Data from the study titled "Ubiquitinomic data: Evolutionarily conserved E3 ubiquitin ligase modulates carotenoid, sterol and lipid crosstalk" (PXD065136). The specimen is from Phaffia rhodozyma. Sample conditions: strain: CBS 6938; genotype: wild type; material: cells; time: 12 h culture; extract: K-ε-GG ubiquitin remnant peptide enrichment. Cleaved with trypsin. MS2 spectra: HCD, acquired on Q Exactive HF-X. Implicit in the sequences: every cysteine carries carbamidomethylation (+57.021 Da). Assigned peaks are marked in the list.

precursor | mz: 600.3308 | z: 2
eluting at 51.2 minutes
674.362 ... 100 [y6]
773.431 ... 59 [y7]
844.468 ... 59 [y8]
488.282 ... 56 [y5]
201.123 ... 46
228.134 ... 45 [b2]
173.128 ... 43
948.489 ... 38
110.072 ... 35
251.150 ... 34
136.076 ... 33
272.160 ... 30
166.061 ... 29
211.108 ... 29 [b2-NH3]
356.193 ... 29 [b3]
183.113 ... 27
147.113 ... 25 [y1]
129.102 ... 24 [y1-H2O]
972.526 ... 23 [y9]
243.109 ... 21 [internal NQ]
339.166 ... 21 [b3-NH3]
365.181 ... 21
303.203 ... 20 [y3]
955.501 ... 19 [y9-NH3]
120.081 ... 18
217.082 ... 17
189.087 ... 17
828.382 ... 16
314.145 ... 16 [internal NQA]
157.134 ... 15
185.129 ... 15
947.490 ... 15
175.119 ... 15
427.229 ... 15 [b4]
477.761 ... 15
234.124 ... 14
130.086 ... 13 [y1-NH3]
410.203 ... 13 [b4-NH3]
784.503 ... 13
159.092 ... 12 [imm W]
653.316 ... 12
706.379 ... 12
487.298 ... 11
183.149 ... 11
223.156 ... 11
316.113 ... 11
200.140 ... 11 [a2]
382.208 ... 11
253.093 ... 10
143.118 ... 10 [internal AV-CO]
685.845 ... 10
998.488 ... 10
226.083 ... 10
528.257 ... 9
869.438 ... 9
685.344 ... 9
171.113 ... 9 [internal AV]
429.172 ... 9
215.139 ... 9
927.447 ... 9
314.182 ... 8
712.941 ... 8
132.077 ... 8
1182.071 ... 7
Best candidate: LNQAVWGQGVK
Probability: 99%
Share of listed intensity explained: 47%; Backbone bonds with an ion: 7 of 10; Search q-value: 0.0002; Protein match: 60s ribosomal protein l31 (A0A0F7SMD5); Protein positions: 126-136; Protein's organism: Phaffia rhodozyma; Neutral mass: 1198.647 Da